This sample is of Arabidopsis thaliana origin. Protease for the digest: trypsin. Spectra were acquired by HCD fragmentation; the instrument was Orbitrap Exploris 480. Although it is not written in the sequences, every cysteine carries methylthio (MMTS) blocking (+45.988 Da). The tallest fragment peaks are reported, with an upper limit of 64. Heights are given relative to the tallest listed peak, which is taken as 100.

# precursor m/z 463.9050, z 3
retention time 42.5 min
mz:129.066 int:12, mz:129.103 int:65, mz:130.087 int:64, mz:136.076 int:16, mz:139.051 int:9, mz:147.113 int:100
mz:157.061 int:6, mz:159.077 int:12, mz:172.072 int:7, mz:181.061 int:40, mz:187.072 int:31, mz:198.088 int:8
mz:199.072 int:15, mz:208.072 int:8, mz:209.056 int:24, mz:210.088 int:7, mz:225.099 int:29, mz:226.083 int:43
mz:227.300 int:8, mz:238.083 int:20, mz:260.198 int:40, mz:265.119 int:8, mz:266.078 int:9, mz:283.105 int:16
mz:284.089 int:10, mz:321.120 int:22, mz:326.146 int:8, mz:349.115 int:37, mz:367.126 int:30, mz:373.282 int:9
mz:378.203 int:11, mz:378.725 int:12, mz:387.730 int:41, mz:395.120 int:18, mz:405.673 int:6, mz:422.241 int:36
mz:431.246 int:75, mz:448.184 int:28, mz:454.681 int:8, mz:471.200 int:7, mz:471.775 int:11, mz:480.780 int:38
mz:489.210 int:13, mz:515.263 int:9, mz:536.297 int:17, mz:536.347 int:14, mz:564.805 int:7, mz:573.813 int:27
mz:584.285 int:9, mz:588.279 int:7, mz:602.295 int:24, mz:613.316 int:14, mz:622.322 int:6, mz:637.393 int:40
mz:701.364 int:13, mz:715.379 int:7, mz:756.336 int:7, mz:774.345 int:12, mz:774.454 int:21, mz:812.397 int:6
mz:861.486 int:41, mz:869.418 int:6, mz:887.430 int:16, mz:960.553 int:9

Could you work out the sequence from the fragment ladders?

The precursor, m/z 463.9050 with charge state 3+, has neutral mass 1388.693 Da.

Here is the y series, read from the C-terminus and starting from water plus a proton (19.018):
y1 147.113: +128.095 = K
y2 260.198: +113.085 = L/I
y3 373.282: +113.084 = L/I
y4 536.347: +163.065 = Y
y5 637.393: +101.046 = T
y6 774.454: +137.061 = H
y7 861.486: +87.032 = S
y8 960.553: +99.067 = V
The last y ion falls 429.15 short of MH+, which corresponds to residues not identified by this step

These singly charged ions give only part of the sequence: <gap 429.15>VSHTYLLK. Any L could be I.

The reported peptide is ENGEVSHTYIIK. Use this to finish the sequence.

429.15 Da is ENGE, whose residues add up to 429.150.
Total: 1388.694 Da calculated, 1388.693 Da from the precursor.

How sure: near certain
Peak annotations: 147.11 y1+ | 260.20 y2+ | 373.28 y3+ | 536.35 y4+ | 637.39 y5+ | 774.45 y6+ | 387.73 y6++ | 861.49 y7+ | 431.25 y7++ | 960.55 y8+ | 480.78 y8++ | 573.81 y10++ | 129.10 y1-H2O+ | 130.09 y1-NH3+ | 378.73 y6-H2O++ | 422.24 y7-H2O++ | 471.78 y8-H2O++ | 536.30 y9-H2O++ | 564.81 y10-H2O++ | 622.32 y11-NH3++ | 226.08 b2-H2O+ | 283.11 b3-H2O+ | 284.09 b3-NH3+ | 159.08 internal-GE-CO | 172.07 internal-NG | 187.07 internal-GE | 225.10 internal-SH | 265.12 internal-TY | 326.15 internal-SHT | 378.20 internal-TYI | 489.21 internal-SHTY | 515.26 internal-HTYI | 136.08 imm. Y